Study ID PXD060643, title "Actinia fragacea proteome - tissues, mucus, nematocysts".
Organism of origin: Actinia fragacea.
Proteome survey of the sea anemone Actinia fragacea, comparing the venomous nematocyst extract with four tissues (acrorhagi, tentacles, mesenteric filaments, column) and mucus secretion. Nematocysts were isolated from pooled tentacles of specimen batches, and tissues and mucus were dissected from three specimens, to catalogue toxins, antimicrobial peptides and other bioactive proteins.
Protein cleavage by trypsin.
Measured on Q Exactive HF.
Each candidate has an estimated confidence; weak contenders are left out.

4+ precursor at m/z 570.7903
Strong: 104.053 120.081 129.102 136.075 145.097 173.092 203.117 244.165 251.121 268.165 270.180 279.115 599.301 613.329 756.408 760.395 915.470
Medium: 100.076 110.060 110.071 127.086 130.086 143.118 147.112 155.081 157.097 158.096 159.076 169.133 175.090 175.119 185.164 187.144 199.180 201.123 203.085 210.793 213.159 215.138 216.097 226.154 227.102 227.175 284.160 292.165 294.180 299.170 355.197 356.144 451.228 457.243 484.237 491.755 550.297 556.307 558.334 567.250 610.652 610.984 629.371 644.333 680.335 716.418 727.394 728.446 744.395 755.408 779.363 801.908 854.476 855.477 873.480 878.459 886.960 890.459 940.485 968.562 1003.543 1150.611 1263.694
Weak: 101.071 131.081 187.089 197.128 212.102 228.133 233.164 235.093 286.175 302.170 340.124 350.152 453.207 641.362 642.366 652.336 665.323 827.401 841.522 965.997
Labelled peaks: 147.112 -> y1, 244.165 -> y2, 599.301 -> y5, 727.394 -> y6, 890.459 -> y7, 1003.543 -> y8, 1150.611 -> y9, 1263.694 -> y10, 744.395 -> y12^2, 801.908 -> y13^2, 886.960 -> y15^2, 915.470 -> y16^2, 610.652 -> y16^3, 965.997 -> y17^2, 644.333 -> y17^3, 279.115 -> b2, 350.152 -> b3, 129.102 -> y1-18, 130.086 -> y1-17, 226.154 -> y2-18, 355.197 -> y3-18, 484.237 -> y4-18, 251.121 -> a2, 216.097 -> int. TGG, 228.133 -> int. GGL, 340.124 -> int. DSH, 356.144 -> int. PEE, 453.207 -> int. LDSH, 104.053 -> immonium M, 110.071 -> immonium H, 120.081 -> immonium F, 136.075 -> immonium Y, 610.984 -> y16^3 M+1
Assignment: FMATGGLDSHIFIYKPEEPK
Match confidence: 99%
Monoisotopic mass: 2279.1296 Da; Precursor error: +1.1 ppm; Cleavages seen: 14 of 19; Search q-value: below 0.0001; Neutral mass: 2279.132 Da